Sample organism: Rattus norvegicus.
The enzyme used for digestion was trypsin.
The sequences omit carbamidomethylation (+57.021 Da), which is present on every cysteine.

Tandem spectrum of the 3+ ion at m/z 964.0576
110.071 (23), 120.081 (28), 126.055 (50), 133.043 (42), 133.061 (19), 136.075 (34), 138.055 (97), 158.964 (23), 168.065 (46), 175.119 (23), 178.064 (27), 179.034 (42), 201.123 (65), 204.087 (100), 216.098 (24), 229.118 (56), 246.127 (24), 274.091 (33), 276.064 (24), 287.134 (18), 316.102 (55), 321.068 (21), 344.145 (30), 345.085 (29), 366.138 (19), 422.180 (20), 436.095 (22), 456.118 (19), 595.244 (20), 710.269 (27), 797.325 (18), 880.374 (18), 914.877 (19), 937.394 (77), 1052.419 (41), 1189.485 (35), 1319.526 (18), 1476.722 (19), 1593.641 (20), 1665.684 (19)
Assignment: VEDCCLNTAYAFQEHDGGLCQSCR (90%)
Share of listed intensity explained: 46% | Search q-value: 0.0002 | Organism: Rattus norvegicus
Ions assigned: Imm-H at 110.07, Imm-F at 120.08, Imm-C(cam) at 133.04, Imm-Y at 136.08, y1 at 175.12, a2 at 201.12, b2 at 229.12, NTA internal at 287.13, b3 at 344.15, y3 at 422.18, DCC internal at 436.10, y10(2+) at 595.24, y5 at 710.27, y13(2+) at 797.33, y7 at 880.37, y8 at 937.39, y9 at 1052.42, y10 at 1189.49, y13 at 1593.64